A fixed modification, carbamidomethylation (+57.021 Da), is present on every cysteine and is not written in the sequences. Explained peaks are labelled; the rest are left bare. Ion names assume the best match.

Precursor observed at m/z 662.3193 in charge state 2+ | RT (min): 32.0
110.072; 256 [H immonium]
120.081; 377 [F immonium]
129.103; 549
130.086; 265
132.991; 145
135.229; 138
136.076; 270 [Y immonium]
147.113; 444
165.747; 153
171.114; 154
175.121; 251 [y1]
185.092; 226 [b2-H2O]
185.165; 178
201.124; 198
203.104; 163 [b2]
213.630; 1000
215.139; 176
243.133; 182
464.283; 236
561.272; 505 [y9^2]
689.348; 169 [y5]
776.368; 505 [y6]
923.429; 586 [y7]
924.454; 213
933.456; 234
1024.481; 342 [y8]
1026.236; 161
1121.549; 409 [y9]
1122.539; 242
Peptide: TTPTFSVDYHR - 99%
Elemental formula: C59H86N16O19
Calculated monoisotopic mass: 1322.6255 Da
Bonds covered: 6 of 10
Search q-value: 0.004
Protein match: Beta-galactosidase (glb1, A0A8M2B6W2)
Position in protein: 22-32
Organism: Danio rerio
Specificity: one end was not made by the enzyme
Order not fixed by the main ion series: V7-H10

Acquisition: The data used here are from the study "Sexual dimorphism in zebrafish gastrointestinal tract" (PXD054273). Biological source: Danio rerio. Conditions of this sample: material: gastrointestinal tract. Protease: trypsin. How were the spectra acquired? On Q Exactive HF, using HCD.